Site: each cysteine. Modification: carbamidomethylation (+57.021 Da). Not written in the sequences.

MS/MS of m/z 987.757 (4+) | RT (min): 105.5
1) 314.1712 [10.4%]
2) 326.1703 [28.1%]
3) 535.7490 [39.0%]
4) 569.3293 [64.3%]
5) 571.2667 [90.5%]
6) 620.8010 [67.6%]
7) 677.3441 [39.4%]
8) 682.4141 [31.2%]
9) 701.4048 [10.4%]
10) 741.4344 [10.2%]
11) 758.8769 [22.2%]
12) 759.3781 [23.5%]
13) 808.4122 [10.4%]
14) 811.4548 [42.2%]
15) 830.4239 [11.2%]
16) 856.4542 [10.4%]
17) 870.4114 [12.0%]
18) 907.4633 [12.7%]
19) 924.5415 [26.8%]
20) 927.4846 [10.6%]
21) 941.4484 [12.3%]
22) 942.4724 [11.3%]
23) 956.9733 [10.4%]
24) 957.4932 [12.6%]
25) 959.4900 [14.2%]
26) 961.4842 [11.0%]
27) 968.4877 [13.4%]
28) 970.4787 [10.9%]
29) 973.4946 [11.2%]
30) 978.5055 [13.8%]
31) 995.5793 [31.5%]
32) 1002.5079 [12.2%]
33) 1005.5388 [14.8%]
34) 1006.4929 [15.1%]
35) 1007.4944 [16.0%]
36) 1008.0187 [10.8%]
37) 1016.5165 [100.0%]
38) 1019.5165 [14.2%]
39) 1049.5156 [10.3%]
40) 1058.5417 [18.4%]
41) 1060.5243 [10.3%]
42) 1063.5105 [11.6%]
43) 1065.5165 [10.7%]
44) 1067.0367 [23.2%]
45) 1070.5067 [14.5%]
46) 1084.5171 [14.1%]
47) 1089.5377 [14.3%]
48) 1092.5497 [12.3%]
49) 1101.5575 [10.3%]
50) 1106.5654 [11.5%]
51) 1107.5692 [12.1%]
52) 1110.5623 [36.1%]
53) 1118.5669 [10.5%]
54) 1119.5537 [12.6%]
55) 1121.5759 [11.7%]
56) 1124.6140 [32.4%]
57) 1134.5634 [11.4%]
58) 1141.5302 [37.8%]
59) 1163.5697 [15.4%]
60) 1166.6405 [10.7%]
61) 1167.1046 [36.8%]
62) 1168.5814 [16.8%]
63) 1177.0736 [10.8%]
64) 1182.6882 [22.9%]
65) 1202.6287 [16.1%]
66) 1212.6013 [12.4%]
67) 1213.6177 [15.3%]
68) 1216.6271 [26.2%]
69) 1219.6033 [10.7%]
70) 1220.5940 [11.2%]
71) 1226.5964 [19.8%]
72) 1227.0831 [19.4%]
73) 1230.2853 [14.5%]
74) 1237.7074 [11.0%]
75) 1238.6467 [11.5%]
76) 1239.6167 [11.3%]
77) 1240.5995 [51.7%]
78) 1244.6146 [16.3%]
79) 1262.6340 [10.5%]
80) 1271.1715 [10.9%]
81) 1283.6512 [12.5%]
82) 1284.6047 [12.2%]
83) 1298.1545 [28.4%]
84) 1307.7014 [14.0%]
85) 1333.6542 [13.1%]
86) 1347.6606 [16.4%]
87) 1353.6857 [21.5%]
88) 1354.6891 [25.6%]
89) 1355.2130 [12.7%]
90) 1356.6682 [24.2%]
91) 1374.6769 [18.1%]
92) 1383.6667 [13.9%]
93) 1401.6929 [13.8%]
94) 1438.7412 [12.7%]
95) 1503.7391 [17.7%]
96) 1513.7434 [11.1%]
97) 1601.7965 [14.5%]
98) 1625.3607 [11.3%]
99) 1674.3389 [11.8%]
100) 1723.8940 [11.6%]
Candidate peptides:
1. CLRPEDVAEAVIYVLSTPPHVQVGDIQMRPTEQVT: 99%
Calculated monoisotopic mass: 3946.9921 Da; Matched intensity: 48%; Cleavages seen: 17 of 34; Protein: Dehydrogenase/reductase SDR family member 11 (Dhrs11, Q3U0B3); Location: 226-260; Species: Mus musculus; Precursor neutral mass: 3946.999 Da
Marked peaks:
| m/z | ion |
|---|---|
| 535.7490 | b9++ |
| 571.2667 | b10++ |
| 620.8010 | b11++ |
| 677.3441 | b12++ |
| 758.8769 | b13++ |
| 759.3781 | b13++ isotope |
| 808.4122 | b14++ |
| 830.4239 | y7 |
| 856.4542 | b15-NH3++ |
| 870.4114 | b7 |
| 941.4484 | b8 |
| 959.4900 | y17-NH3++ |
| 961.4842 | y8 |
| 1007.4944 | y18-H2O++ |
| 1008.0187 | y18-NH3++ |
| 1016.5165 | y18++ |
| 1058.5417 | y19-NH3++ |
| 1067.0367 | y19++ |
| 1070.5067 | b9 |
| 1089.5377 | y9 |
| 1101.5575 | y20-H2O++ |
| 1110.5623 | y20++ |
| 1141.5302 | b10 |
| 1167.1046 | y21++ |
| 1202.6287 | y10 |
| 1212.6013 | a11 |
| 1216.6271 | y22++ |
| 1240.5995 | b11 |
| 1298.1545 | y23++ |
| 1353.6857 | b12 |
| 1354.6891 | y24++ |
| 1356.6682 | y12-H2O |
| 1374.6769 | y12 |
| 1601.7965 | y14 |

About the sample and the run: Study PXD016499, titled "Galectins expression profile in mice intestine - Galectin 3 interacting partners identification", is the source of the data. The material is from Mus musculus. Recorded for this sample: strain: C57BL/6; material: jejunum enterocytes. The digesting enzyme was trypsin. Fragmentation used: HCD.